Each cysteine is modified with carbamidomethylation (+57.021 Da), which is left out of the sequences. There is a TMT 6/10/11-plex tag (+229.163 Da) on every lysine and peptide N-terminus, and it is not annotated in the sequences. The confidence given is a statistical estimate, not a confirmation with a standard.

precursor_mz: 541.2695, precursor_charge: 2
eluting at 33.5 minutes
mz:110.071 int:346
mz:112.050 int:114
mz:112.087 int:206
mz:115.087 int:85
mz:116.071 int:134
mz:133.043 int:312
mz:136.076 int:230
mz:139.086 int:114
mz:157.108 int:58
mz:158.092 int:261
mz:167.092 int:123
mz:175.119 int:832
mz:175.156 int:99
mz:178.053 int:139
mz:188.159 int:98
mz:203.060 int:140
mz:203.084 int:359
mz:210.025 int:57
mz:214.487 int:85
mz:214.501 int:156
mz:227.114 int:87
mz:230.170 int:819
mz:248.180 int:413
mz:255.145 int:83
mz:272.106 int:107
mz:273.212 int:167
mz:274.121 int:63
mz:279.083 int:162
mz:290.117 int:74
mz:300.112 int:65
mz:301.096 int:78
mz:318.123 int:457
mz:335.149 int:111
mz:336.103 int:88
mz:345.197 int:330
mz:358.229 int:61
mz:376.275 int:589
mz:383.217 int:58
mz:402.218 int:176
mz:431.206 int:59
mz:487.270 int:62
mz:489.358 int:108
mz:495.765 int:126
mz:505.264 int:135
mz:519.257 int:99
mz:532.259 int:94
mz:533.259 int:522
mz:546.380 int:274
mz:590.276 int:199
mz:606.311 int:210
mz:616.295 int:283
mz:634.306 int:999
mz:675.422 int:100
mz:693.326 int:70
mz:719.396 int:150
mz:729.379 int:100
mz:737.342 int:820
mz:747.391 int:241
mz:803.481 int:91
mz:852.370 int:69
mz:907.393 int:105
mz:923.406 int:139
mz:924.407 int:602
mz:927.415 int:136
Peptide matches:
  DGMTICR: 0.99
Modified residues: only the fixed ones; Elemental formula: C40[13C]4H77N12[15N]O14S2; Calculated monoisotopic mass: 1080.5259 Da; Precursor error: -1.3 ppm; Bond coverage: 6 of 6; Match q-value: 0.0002; Neutral mass: 1080.524 Da
Interpreted peaks: {"b4": 634.306, "y1": 175.119, "y6": 737.342, "tag ion": 230.170, "b3": 533.259, "y2-17": 318.123, "b1": 345.197, "C(cam) immonium": 133.043, "b4-18": 616.295, "y1-17": 158.092, "b5": 747.391, "a4": 606.311, "R-17 immonium": 112.087, "b2": 402.218, "a5": 719.396, "a3": 505.264, "y2": 335.149, "internal GMT-18": 272.106, "b5-18": 729.379, "parent-18^2": 532.259, "internal GMT": 290.117, "y3-17": 431.206, "y1-18": 157.108}

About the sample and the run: The digest was prepared with trypsin.